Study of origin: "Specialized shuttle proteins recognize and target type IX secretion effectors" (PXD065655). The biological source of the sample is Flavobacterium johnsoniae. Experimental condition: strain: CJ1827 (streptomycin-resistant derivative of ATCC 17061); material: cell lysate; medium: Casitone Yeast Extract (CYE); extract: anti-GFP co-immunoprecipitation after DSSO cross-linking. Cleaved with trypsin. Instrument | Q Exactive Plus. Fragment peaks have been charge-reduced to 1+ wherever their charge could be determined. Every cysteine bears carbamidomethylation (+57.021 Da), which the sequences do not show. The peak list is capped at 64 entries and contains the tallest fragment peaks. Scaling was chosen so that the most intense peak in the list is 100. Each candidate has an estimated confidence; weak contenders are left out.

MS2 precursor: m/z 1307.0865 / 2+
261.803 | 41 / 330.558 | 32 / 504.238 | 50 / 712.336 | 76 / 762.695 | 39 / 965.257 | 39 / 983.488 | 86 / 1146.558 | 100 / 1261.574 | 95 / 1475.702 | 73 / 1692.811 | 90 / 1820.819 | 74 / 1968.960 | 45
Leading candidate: IEGAGM[Oxidation]AFESETIDYGTIAHNADGK (0.90)
Modified residues: oxidation on M6
Molecular formula: C111H169N29O42S
Monoisotopic mass: 2612.1701 Da
Precursor mass error: -4.4 ppm
Explained intensity: 66%
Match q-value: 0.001
Protein: DUF1573 domain-containing protein (Fjoh_1722, A5FJ62)
Taxon: Flavobacterium johnsoniae
Annotation:
y11+: 1146.558
y12+: 1261.574
y10+: 983.488
y7+: 712.336
y17+: 1820.819
y14+: 1475.702
y5+: 504.238